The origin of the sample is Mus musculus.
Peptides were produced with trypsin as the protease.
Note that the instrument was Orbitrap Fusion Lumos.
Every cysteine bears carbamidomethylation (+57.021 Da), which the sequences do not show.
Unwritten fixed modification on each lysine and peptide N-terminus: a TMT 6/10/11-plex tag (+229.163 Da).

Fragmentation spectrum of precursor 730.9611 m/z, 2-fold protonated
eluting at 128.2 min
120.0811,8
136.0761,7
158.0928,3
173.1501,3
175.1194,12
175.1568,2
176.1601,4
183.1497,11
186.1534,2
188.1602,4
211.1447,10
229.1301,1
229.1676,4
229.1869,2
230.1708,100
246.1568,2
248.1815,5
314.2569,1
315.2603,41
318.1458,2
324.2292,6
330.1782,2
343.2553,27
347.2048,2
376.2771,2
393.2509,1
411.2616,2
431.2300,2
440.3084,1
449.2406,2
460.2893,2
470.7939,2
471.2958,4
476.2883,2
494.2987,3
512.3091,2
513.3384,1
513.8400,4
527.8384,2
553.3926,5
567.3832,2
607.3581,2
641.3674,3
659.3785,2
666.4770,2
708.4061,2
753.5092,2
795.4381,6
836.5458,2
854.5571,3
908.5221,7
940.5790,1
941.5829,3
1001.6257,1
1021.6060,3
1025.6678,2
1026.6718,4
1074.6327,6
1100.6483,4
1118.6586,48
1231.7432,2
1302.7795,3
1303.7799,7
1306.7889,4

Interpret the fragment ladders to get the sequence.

Neutral mass 1459.908 Da (precursor m/z 730.9611, 2+).

The y series is read from the C-terminus and starts from water plus a proton (19.018):
y1 175.1194: +156.1016 = R
y2 246.1568: +71.0374 = A
y3 347.2048: +101.0480 = T
y4 460.2893: +113.0845 = L/I
y5 607.3581: +147.0688 = F
y6 708.4061: +101.0480 = T
y7 795.4381: +87.0320 = S
y8 908.5221: +113.0840 = L/I
y9 1021.6060: +113.0839 = L/I
y10 1118.6586: +97.0526 = P
Remaining mass between the last y ion and MH+: 342.26 = L/I with the terminal +229.16

The b series is read from the N-terminus and starts from a proton (1.007):
b1 343.2553: +342.2480 = L/I with the terminal +229.16
b2 440.3084: +97.0531 = P
b3 553.3926: +113.0842 = L/I
b4 666.4770: +113.0844 = L/I
b5 753.5092: +87.0322 = S
b6 854.5571: +101.0479 = T
b7 1001.6257: +147.0686 = F

The peptide matched here is IPILSTFLTAR; its mass is calculated as 1459.897 Da. The masses do not tell L from I, so that choice is not read from the ladders.

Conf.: very strong
Explained peaks: 230.17 (intact tag), 1118.66 (y10), 315.26 (a1), 343.26 (b1), 175.12 (y1), 183.15 (int PI-CO), 211.14 (int PI), 120.08 (Imm-F), 908.52 (y8), 324.23 (int PIL), 795.44 (y7), 553.39 (b3), 1100.65 (y10-H2O), 854.56 (b6), 1021.61 (y9), 158.09 (y1-NH3), 666.48 (b4), 659.38 (int PILSTF), 836.55 (b6-H2O), 411.26 (int PILS), 246.16 (y2), 708.41 (y6), 607.36 (y5), 330.18 (y3-NH3), 449.24 (int LSTF), 460.29 (y4), 753.51 (b5), 347.20 (y3), 512.31 (int PILST), 1001.63 (b7), 229.13 (y2-NH3), 440.31 (b2)